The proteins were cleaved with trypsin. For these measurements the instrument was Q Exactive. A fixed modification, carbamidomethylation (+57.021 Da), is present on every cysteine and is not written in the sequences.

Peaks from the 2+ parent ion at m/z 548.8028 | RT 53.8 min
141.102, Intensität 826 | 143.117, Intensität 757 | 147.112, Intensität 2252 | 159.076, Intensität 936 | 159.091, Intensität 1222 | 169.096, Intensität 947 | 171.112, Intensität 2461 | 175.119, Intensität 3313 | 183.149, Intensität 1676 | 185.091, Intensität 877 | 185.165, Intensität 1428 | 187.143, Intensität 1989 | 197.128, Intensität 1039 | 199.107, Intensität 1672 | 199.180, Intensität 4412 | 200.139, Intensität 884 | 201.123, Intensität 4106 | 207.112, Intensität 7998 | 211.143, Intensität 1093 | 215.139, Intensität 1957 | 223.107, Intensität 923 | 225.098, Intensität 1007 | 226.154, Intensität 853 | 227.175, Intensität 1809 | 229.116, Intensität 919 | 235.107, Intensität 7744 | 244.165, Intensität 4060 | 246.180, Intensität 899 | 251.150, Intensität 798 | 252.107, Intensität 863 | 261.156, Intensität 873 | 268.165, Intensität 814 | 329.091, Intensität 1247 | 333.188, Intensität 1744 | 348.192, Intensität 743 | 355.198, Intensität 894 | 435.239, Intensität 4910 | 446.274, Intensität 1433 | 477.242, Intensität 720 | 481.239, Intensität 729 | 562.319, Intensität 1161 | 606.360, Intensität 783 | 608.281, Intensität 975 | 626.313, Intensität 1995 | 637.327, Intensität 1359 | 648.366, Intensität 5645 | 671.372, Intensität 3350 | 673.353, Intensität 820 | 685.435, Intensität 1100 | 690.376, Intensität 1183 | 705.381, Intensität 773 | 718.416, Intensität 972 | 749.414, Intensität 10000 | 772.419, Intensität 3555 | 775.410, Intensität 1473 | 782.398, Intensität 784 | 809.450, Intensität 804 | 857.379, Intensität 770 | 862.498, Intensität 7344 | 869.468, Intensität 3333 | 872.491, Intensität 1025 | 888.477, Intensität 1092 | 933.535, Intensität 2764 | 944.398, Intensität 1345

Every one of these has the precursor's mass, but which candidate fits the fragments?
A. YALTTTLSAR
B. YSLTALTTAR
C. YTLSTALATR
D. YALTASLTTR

A, peptide YALTTTLSAR.

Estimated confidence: very high
Peak annotations:
* 175.119 = y1
* 207.112 = a2
* 235.107 = b2
* 333.188 = y3
* 348.192 = b3
* 446.274 = y4
* 648.366 = y6
* 749.414 = y7
* 862.498 = y8
* 933.535 = y9